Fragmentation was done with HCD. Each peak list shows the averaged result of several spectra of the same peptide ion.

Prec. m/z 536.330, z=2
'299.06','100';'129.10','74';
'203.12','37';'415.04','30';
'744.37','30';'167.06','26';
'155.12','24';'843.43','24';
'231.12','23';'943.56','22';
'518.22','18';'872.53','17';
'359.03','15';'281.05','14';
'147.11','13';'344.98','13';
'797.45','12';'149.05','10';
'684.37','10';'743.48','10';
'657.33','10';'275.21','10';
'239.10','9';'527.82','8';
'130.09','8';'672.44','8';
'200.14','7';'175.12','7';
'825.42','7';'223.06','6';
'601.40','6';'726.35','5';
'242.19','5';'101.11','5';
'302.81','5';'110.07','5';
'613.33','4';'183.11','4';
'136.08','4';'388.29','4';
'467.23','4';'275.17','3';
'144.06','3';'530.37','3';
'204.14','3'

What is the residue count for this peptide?
11 amino acid residues.

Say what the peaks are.
  147.11 y1
  275.21 y2
  388.29 y3
  530.37 y5
  601.40 y6
  672.44 y7
  743.48 y8
  872.53 y9
  943.56 y10
  200.14 b2
  613.33 b7
  684.37 b8
  797.45 b9
  129.10 y1-H2O
  130.09 y1-NH3
  183.11 b2-NH3
  101.11 a1
  527.82 prec-NH3 2+

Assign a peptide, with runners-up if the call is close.
- KAEAAAAALKK, 99%

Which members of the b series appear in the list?
b2, b7, b8 and b9.